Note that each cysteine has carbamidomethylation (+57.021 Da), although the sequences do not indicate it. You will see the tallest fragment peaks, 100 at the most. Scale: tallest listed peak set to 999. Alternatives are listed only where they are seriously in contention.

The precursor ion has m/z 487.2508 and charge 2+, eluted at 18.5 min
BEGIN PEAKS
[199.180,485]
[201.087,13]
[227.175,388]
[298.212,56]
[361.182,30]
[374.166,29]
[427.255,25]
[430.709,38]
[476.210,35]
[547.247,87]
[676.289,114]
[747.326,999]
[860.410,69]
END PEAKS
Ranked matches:
1. IIAEADGER (confidence 99%)
Molecular formula: C40H68N12O16
Monoisotopic mass: 972.4876 Da
Precursor error: -0.6 ppm
Share of listed intensity explained: 100%
Stretches of unproven order: G7-R9
Marked peaks: 747.326 -> y7+, 199.180 -> a2+, 227.175 -> b2+, 676.289 -> y6+, 547.247 -> y5+, 860.410 -> y8+, 298.212 -> b3+, 430.709 -> y8++, 476.210 -> y4+, 361.182 -> y3+, 374.166 -> y7++, 427.255 -> b4+, 201.087 -> internal AE

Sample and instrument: Recorded for this sample: run type: standard. Fragmentation type: HCD. Material: synthetic peptides.